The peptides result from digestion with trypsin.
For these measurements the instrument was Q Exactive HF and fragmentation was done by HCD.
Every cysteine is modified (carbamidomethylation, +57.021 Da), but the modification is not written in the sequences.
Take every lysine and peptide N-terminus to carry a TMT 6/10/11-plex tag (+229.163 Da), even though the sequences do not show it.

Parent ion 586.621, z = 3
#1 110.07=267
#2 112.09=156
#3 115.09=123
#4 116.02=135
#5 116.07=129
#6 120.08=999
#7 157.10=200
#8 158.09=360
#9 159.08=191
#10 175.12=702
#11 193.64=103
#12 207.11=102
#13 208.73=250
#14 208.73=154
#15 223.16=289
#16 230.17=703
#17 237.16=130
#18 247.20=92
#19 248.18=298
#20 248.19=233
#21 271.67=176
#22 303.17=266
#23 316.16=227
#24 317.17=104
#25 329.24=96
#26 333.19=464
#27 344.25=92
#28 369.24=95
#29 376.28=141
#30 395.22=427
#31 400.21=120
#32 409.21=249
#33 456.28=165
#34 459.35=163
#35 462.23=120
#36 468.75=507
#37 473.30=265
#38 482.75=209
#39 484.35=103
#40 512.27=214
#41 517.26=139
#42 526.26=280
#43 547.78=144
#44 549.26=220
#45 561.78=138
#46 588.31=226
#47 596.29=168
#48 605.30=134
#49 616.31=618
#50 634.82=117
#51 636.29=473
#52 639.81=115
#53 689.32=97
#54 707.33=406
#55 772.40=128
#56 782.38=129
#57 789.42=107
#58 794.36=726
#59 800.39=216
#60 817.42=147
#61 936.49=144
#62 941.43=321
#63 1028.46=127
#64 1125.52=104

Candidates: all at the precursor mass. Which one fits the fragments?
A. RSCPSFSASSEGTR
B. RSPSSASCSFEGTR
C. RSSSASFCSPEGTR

RSCPSFSASSEGTR, candidate A.

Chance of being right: 0.99
Fragment assignments:
m/z 175.12: y1 +R
m/z 333.19: y3 +GT
m/z 462.23: y4 +E
m/z 549.26: y5 +S
m/z 636.29: y6 +S
m/z 707.33: y7 +A
m/z 794.36: y8 +S
m/z 941.43: y9 +F
m/z 1028.46: y10 +S
m/z 1125.52: y11 +P
m/z 193.64: b1^2 +R
m/z 473.30: b2 +S
m/z 237.16: b2^2
m/z 317.17: b3^2 +C
m/z 817.42: b5 +PS
m/z 409.21: b5^2
m/z 482.75: b6^2 +F
m/z 526.26: b7^2 +S
m/z 561.78: b8^2 +A
m/z 605.30: b9^2 +S
m/z 158.09: y1-NH3
m/z 316.16: y3-NH3
m/z 689.32: y7-H2O
m/z 456.28: b2-NH3
m/z 616.31: b3-NH3
m/z 800.39: b5-NH3
m/z 400.21: b5-H2O^2
m/z 517.26: b7-H2O^2
m/z 596.29: b9-H2O^2
m/z 639.81: b10-H2O^2
m/z 789.42: a5
m/z 159.08: int. SA
m/z 112.09: imm. R-NH3
m/z 120.08: imm. F
m/z 230.17: cleaved tag